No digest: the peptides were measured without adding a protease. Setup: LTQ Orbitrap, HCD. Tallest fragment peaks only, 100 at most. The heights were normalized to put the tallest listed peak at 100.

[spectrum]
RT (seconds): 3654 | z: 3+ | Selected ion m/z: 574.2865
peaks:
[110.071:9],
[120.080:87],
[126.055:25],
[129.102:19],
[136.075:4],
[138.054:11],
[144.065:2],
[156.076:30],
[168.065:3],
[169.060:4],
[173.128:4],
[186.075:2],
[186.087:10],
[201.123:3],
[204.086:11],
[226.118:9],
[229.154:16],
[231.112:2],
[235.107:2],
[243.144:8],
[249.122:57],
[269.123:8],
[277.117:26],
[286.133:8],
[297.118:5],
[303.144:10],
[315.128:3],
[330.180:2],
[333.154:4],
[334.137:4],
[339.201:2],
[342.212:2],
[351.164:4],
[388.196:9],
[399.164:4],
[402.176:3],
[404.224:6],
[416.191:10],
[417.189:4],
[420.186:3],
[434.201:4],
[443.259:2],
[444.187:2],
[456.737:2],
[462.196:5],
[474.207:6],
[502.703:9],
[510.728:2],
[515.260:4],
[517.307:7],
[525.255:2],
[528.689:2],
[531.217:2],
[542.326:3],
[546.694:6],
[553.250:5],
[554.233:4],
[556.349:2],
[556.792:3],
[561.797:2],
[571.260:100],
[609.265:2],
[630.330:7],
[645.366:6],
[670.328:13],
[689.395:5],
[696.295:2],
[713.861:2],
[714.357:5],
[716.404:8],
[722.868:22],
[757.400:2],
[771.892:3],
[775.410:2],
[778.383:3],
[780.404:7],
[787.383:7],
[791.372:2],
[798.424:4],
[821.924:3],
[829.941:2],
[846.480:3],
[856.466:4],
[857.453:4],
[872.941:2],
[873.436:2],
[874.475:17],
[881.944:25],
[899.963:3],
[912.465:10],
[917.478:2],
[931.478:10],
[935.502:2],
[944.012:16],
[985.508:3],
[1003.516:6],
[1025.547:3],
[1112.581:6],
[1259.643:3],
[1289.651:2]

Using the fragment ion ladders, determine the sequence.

The 3+ precursor ion, m/z 574.2865, has neutral mass 1719.838 Da.

We read the y series from the C-terminus, starting from water plus a proton (19.018):
y1 156.076: +137.058 = H
y2 303.144: +147.068 = F
y3 417.189: +114.045 = N
y4 474.207: +57.018 = G
y5 571.260: +97.053 = P
y6 670.328: +99.068 = V
y7 798.424: +128.096 = K
y8 912.465: +114.041 = N
y9 1025.547: +113.082 = L/I
y10 1112.581: +87.034 = S
y11 1259.643: +147.062 = F
Intact peptide (MH+) less the final y ion: 461.20 = an unresolved gap

Reading from the N-terminal end, the b series starts at a proton (1.007):
b2 277.117: +276.110 = perhaps E + F (order unknown)
b3 334.137: +57.020 = G
b4 462.196: +128.059 = Q
b5 609.265: +147.069 = F
b6 696.295: +87.030 = S

Sequence with mass gaps: <276.110>GQFSLNKVPGNFH. I and L are not distinguished.

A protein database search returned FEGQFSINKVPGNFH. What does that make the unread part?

FE weighs 276.111, for the gap of 276.110.
Calculated mass 1719.837 Da; observed 1719.838 Da.

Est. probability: 0.99
Annotation: Imm-H = 110.071; Imm-F = 120.080; y1 = 156.076; internal SI-CO = 173.128; internal GQ = 186.087; internal SI = 201.123; internal FS = 235.107; internal NK = 243.144; a2 = 249.122; internal PGN = 269.123; b2 = 277.117; y5 2+ = 286.133; internal EGQ-H2O = 297.118; y2 = 303.144; internal EGQ = 315.128; internal GQF = 333.154; b3 = 334.137; internal NKV = 342.212; internal PGNF = 416.191; y3 = 417.189; internal GQFS = 420.186; a4 = 434.201; internal SINK = 443.259; b4-H2O = 444.187; y8 2+ = 456.737; b4 = 462.196; y4 = 474.207; y5-NH3 = 554.233; y10 2+ = 556.792; y5 = 571.260; b5 = 609.265; y11 2+ = 630.330; y6 = 670.328; b6 = 696.295; y13-H2O 2+ = 713.861; y13-NH3 2+ = 714.357; y13 2+ = 722.868; y14-H2O 2+ = 778.383; y14 2+ = 787.383; b7-H2O = 791.372; y7 = 798.424; y8 = 912.465; y9 = 1025.547; y10 = 1112.581; y11 = 1259.643